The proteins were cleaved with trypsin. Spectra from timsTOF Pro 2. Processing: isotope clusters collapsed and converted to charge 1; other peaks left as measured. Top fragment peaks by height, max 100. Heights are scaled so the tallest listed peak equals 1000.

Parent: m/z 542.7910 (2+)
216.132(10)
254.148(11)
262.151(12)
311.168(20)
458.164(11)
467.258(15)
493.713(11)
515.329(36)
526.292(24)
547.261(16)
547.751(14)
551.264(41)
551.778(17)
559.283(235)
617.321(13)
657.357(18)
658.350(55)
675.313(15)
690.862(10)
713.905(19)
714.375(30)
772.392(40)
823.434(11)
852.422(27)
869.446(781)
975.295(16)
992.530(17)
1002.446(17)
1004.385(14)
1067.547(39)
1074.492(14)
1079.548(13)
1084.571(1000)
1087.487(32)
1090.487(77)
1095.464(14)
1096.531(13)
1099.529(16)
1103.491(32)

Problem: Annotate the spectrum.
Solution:
262.151	y2 +SR
559.283	y5 +PAE
658.350	y6 +V
772.392	y7 +N
869.446	y8 +P
216.132	b2 +SK
526.292	b5 +PNV
823.434	b8 +PAE
852.422	y8-NH3
1084.571	prec
311.168	PNV internal

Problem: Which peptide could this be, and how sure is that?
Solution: SKPNVPAESR (confidence 0.99)

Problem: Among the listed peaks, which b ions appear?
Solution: b2, b5 and b8.

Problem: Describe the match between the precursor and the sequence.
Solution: By calculation the m/z is 542.7909, which means an error of +0.2 ppm.

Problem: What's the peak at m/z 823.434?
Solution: The signal at m/z 823.434 corresponds to b8, namely the first 8 residues (SKPNVPAE), charge 1+.